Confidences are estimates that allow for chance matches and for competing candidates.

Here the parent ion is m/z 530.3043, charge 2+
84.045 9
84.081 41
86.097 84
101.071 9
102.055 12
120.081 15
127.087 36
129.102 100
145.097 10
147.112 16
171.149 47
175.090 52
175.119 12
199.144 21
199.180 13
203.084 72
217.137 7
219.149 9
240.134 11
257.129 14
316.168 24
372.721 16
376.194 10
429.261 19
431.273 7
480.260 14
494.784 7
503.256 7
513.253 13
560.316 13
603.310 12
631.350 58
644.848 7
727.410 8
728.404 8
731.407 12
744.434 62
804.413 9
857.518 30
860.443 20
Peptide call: AMIIAERQK, 75%; AMILAERQK, 25%
These differ only by I and L, which have the same mass.
Observed mass: 1058.594 Da
Labelled peaks for the leading candidate:
y1-H2O 129.102
imm. L/I 86.097
b2 203.084
y6 744.434
y5 631.350
a2 175.090
imm. K-NH3 84.081
y7 857.518
b3 316.168
y6++ 372.721
y1 147.112
y4 560.316
imm. E 102.055
imm. Q 101.071
imm. E-H2O 84.045
y6-NH3 727.410
y8++ 494.784
y3 431.273

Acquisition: The study covers Homo sapiens and Mus musculus. Enzyme: trypsin. Mass spectrometer used: Q Exactive.